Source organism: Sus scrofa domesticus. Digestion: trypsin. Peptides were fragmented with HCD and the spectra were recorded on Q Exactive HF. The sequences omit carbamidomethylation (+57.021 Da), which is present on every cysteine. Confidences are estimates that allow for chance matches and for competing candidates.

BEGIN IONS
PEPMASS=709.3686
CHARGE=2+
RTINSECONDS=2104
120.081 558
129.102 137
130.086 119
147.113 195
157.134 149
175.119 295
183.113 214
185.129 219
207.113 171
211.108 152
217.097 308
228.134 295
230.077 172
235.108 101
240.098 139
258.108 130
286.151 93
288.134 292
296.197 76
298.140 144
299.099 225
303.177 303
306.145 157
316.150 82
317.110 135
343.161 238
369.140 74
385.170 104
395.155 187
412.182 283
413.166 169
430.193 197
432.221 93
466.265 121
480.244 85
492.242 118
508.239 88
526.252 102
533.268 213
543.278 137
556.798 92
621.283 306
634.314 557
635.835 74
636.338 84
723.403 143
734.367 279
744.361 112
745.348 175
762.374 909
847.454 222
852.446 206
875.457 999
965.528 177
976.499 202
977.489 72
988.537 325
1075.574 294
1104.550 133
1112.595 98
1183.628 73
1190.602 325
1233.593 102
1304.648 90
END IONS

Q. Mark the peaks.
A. 175.119 [y1], 211.108 [b2-NH3], 228.134 [b2], 230.077 [int ND], 240.098 [int EQ-H2O], 258.108 [int EQ], 286.151 [y2-NH3], 298.140 [int DSL-H2O], 299.099 [int NDS-H2O], 303.177 [y2], 316.150 [int DSL], 317.110 [int NDS], 343.161 [b3], 412.182 [b4-H2O], 413.166 [b4-NH3], 430.193 [b4], 432.221 [y3], 526.252 [b5-NH3], 533.268 [y4], 543.278 [b5], 634.314 [y5], 744.361 [y6-H2O], 745.348 [y6-NH3], 762.374 [y6], 875.457 [y7], 988.537 [y8], 1075.574 [y9], 1190.602 [y10], 1304.648 [y11]

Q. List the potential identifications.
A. LNDSLLQTTEQR
Probability: 0.99
Next best: nothing close

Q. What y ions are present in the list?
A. y1, y2, y3, y4, y5, y6, y7, y8, y9, y10 and y11.

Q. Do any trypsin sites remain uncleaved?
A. Zero.

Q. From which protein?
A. Desmoplakin (A0A480EUM4), residues 1265 to 1276; the same sequence is also encoded elsewhere (other genes: 5).